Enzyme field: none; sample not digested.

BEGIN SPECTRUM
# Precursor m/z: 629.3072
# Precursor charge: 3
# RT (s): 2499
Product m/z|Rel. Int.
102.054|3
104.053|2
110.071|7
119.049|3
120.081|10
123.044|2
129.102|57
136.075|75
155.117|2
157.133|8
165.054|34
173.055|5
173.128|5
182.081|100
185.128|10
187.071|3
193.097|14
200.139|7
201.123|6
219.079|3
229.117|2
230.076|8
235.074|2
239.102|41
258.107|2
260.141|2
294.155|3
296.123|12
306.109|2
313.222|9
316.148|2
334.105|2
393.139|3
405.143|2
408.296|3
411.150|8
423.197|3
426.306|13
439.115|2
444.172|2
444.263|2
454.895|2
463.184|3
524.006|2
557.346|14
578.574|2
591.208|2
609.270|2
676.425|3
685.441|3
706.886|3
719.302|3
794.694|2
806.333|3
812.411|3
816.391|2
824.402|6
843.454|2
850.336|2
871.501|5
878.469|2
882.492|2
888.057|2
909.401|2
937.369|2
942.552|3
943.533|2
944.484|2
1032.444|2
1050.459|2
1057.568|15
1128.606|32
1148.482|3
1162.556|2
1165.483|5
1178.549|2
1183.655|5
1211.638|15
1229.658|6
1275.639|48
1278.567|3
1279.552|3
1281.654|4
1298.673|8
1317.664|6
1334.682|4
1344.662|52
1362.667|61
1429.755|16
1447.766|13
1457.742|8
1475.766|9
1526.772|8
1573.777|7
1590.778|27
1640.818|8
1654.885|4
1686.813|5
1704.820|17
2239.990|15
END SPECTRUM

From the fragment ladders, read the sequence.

The precursor at m/z 629.3072 with charge 3+ has a neutral mass of 1884.900 Da.

Reading the y ions from the C-terminus, with water plus a proton (19.018) as the start:
y1 182.081: +163.063 = Y
y2 239.102: +57.021 = G
y3 296.123: +57.021 = G
y4 411.150: +115.027 = D
Intact peptide (MH+) less the final y ion: 1474.76 = a stretch that the mass alone does not identify

b-ion series, N-terminus onward, starting at 1.007 (a proton):
b2 185.128: +184.121 = possibly A + L/I
b3 313.222: +128.094 = K
b4 426.306: +113.084 = L/I
b5 557.346: +131.040 = M
b6 685.441: +128.095 = K
b? 871.501: +186.060 = possibly W, or A + D, or E + G
b? 1057.568: +186.067 = possibly W, or A + D, or E + G
b? 1128.606: +71.038 = A
b? 1275.639: +147.033 = M(+15.99)
b? 1362.667: +87.028 = S
b? 1475.766: +113.099 = L/I
b? 1590.778: +115.012 = D
b? 1704.820: +114.042 = a gap consistent with N, or G + G
Going from the last b ion to the whole peptide (MH+ minus water): 163.08 = Y

Combined: [gap 184.121]KLMK[gap 186.060][gap 186.067]AM[Oxidation]SLDGGY. These steps give only the mass of each gap. L stands for leucine or isoleucine, which have the same mass.

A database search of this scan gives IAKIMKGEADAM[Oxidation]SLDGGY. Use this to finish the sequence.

Gap 184.121 -> IA (184.121)
Gap 186.060 -> GE (186.064)
Gap 186.067 -> AD (186.064)
The whole peptide comes to 1884.896 Da, against 1884.900 measured.

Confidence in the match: 99%
Fragment annotation:
y1 182.081
immonium Y 136.075
b13 1362.667
b13-H2O 1344.662
b12 1275.639
y2 239.102
b11 1128.606
b15 1590.778
b17 1704.820
b10 1057.568
b12-CH4SO 1211.638
b5 557.346
a14 1447.766
b4 426.306
y3 296.123
b2 185.128
b3 313.222
b14 1475.766
b13-CH4SO 1298.673
internal DGG 230.076
b14-H2O 1457.742
b17-CH4SO 1640.818
y4 411.150
a2 157.133
internal AK 200.139
internal SL 201.123
b16²⁺ 824.402
internal SL-CO 173.128
internal DG 173.055
b8 871.501
b17-H2O 1686.813
a13 1334.682
immonium E 102.054
b6 685.441
internal M[Oxidation]SLD 463.184
internal GE 187.071
y4-H2O 393.139
b4-H2O 408.296
internal AM[Oxidation] 219.079
internal GEA 258.107
internal SLD 316.148
internal AKIM 444.263
internal LD 229.117
immonium M 104.053
internal DAM[Oxidation] 334.105
internal ADAM[Oxidation] 405.143
internal M[Oxidation]S 235.074
internal MK 260.141
internal AM[Oxidation]S 306.109